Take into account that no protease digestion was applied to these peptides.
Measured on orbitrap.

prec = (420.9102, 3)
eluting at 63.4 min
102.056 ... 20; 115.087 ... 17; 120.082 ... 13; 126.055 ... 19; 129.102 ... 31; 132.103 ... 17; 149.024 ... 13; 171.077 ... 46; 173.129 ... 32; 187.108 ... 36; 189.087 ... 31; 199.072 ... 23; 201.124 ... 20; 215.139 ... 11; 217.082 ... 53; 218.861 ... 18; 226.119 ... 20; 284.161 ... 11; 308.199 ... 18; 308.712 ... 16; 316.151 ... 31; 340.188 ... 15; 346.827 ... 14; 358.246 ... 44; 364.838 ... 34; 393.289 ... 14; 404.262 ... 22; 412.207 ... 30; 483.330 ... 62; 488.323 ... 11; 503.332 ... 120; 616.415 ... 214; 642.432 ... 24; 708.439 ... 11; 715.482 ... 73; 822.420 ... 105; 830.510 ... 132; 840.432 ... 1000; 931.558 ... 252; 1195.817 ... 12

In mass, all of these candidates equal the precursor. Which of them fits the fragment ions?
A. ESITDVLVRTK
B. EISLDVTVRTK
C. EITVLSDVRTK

Best fit: A
Number of matched b and y ions: 9 for A, 3 for B and 2 for C.

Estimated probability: 99%
Interpreted peaks:
mz,ion
102.056,a1
129.102,y1-H2O
189.087,a2
199.072,b2-H2O
217.082,b2
308.712,y5²⁺
316.151,TDV internal
358.246,y6²⁺
404.262,y3
503.332,y4
616.415,y5
715.482,y6
830.510,y7
931.558,y8